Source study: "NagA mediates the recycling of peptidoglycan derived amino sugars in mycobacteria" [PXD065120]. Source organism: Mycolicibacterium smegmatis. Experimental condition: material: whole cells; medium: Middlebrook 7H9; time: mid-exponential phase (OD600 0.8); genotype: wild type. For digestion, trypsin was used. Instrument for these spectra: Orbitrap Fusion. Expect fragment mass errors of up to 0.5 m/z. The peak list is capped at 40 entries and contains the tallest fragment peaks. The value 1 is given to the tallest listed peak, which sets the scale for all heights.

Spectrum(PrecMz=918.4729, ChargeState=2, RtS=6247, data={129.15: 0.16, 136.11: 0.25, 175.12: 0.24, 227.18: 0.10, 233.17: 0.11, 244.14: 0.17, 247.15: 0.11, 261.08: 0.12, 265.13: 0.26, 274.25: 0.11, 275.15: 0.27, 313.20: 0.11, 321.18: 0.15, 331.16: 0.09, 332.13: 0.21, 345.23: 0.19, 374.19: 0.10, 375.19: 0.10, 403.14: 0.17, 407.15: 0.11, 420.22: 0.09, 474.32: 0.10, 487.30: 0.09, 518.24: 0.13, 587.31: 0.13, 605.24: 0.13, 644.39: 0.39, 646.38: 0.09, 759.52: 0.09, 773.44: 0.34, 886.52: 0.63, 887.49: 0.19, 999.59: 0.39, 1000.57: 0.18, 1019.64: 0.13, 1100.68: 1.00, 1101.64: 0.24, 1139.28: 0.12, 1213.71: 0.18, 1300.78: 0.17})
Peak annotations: y1 175.12; y2 274.25; y3 345.23; y4 474.32; y5 587.31; y6 644.39; y7 773.44; y8 886.52; y9 999.59; y10 1100.68; y11 1213.71; y12 1300.78; b2-H2O 275.15; b3-H2O 332.13; b4-H2O 403.14; b5-H2O 518.24; b6-H2O 605.24; a2 265.13; Y immonium 136.11; y8 isotope 887.49; y9 isotope 1000.57; y10 isotope 1101.64
ID: EYGADSITILEGLEAVR
Match probability: 99%
Modified residues: none | Formula: C80H130N20O29 | Calculated mass: 1834.9313 Da | Precursor mass error: -0.0 ppm | Intensity explained: 75% | Bond coverage: 12 of 16 | Species: Mycolicibacterium smegmatis